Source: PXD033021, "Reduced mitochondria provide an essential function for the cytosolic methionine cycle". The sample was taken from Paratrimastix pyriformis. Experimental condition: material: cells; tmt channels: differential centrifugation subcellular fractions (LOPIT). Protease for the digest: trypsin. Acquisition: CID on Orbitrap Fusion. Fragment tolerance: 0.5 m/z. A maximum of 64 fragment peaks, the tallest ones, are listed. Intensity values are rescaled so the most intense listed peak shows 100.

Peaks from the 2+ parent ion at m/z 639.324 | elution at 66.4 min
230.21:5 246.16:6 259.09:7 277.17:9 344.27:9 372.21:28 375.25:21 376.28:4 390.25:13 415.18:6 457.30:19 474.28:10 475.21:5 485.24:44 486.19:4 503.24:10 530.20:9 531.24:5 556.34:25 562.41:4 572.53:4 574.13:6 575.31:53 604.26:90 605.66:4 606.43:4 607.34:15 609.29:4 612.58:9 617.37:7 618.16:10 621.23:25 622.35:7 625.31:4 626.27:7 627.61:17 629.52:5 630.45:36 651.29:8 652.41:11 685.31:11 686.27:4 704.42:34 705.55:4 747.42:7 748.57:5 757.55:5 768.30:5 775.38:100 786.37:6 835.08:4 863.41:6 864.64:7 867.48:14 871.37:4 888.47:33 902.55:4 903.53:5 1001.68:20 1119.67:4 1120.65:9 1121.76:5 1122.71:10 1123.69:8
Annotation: 246.16 = y2 +AR; 375.25 = y3 +E; 474.28 = y4 +V; 575.31 = y5 +T; 704.42 = y6 +E; 775.38 = y7 +A; 888.47 = y8 +I; 1001.68 = y9 +I; 277.17 = b2 +EM[+15.9949]; 390.25 = b3 +I; 503.24 = b4 +I; 903.53 = b8; 457.30 = y4-NH3; 871.37 = y8-NH3; 259.09 = b2-H2O; 372.21 = b3-H2O; 485.24 = b4-H2O; 556.34 = b5-H2O; 685.31 = b6-H2O; 786.37 = b7-H2O; 630.45 = prec-H2O²⁺; 376.28 = y3 13C; 486.19 = b4-H2O 13C; 705.55 = y6 13C
Proposed sequence: EM[+15.9949]IIAETVEAR [near certain]
Chemical formula: C53H92N14O20S
Share of listed intensity explained: 57%
Backbone bonds with an ion: 8 of 10
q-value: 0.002
Protein match: Pyruvate, phosphate dikinase (PPDK, A0SNX6)
Precursor neutral mass: 1276.633 Da